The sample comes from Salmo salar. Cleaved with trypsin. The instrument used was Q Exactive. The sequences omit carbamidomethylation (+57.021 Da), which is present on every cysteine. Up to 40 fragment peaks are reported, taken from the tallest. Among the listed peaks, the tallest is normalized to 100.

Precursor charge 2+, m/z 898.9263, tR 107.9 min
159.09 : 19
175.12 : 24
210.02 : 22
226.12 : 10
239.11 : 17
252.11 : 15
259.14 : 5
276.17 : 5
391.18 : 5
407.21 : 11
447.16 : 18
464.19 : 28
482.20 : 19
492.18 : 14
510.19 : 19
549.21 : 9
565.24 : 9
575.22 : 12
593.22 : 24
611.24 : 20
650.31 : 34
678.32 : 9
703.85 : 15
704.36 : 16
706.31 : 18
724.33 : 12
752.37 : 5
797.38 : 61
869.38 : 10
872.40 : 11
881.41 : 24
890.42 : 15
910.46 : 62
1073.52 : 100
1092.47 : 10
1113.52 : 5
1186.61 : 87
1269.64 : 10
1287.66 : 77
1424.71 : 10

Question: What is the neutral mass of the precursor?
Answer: From (m/z − 1.00728) × 2 we get 1795.838 Da.

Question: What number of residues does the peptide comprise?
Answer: It has 14 residues.

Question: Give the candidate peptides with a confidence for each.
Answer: EENHTLYIFGWMTR (99%)

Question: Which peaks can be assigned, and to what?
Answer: 159.09 -> imm. W, 175.12 -> y1, 239.11 -> int(HT), 252.11 -> int(NH), 259.14 -> y2-NH3, 276.17 -> y2, 391.18 -> int(FGW), 407.21 -> y3, 482.20 -> a4, 492.18 -> b4-H2O, 510.19 -> b4, 611.24 -> b5, 650.31 -> y5, 703.85 -> y11-H2O++, 704.36 -> y11-H2O++ M+1, 706.31 -> b6-H2O, 724.33 -> b6, 797.38 -> y6, 869.38 -> b7-H2O, 910.46 -> y7, 1073.52 -> y8, 1186.61 -> y9, 1269.64 -> y10-H2O, 1287.66 -> y10, 1424.71 -> y11

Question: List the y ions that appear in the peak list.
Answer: y1, y2, y3, y5, y6, y7, y8, y9, y10 and y11.

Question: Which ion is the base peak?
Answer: m/z 1073.52 is due to y8, that is, the last 8 residues (YIFGWMTR), charge 1+.

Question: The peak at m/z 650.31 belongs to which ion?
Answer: m/z 650.31 is assigned as y5, that is, the last 5 residues (GWMTR), charge 1+.

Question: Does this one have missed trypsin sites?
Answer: The peptide contains none.